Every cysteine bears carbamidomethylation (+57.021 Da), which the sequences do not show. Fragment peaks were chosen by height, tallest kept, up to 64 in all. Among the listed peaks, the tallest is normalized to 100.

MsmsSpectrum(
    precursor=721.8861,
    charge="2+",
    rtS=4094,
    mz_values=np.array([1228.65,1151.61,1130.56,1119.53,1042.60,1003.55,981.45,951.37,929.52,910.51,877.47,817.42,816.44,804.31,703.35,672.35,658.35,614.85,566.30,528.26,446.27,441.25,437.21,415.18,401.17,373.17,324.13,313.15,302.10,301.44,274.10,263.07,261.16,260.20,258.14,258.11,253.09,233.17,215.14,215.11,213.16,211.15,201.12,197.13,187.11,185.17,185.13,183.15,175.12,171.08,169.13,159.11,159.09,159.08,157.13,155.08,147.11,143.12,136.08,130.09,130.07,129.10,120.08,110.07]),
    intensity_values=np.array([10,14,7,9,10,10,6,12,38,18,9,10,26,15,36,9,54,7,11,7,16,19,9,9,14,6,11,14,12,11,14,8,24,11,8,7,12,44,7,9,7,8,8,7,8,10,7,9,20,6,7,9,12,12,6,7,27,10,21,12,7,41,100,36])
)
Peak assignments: 175.12 is y1 | 566.30 is y4 | 703.35 is y5 | 816.44 is y6 | 929.52 is y7 | 1042.60 is y8 | 1228.65 is y10 | 614.85 is y10++ | 672.35 is y11++ | 215.11 is b2 | 401.17 is b4 | 877.47 is b8 | 187.11 is a2 | 373.17 is a4 | 302.10 is int. DGE | 415.18 is int. DGEI | 110.07 is imm H | 136.08 is imm Y
Best candidate: VDGEILLHLYDR (confident)
Monoisotopic mass: 1441.7565 Da | Matched intensity: 30% | Bonds covered: 8 of 11 | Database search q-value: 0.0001 | Neutral mass: 1441.758 Da | Stretches of unproven order: G3-E4, L9-D11

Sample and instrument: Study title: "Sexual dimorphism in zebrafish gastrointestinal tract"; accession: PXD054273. In terms of species, the sample is from Danio rerio. Digestion: trypsin. Acquired on Q Exactive HF with HCD.